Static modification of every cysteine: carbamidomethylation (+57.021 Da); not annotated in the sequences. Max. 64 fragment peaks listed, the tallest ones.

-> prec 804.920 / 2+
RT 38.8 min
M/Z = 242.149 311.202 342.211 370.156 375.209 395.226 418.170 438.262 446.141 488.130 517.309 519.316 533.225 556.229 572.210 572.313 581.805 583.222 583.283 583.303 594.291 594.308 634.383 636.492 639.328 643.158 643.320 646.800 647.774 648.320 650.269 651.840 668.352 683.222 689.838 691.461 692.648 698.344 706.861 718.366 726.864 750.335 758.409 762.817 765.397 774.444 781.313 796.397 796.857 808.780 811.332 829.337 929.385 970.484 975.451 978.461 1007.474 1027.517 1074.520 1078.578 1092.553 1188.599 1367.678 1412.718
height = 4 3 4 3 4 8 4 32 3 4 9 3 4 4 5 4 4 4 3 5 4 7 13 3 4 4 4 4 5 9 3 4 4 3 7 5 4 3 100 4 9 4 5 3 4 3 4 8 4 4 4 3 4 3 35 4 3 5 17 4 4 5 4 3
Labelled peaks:
- QL internal, 242.149
- b5-H2O, 517.309
- y10 2+, 594.308
- b6, 634.383
- y5, 648.320
- y12-NH3 2+, 698.344
- y12 2+, 706.861
- precursor-NH3 2+, 796.397
- y8, 975.451
- y9, 1074.520
- y12, 1412.718
What it could be: {"PVPQLVPETEDEKK": "more likely than not"}
Precursor neutral mass: 1607.825 Da

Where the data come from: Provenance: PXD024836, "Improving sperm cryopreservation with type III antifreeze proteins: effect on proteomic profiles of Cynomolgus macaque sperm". Cleavage enzyme: trypsin. What were the spectra measured on? timsTOF Pro.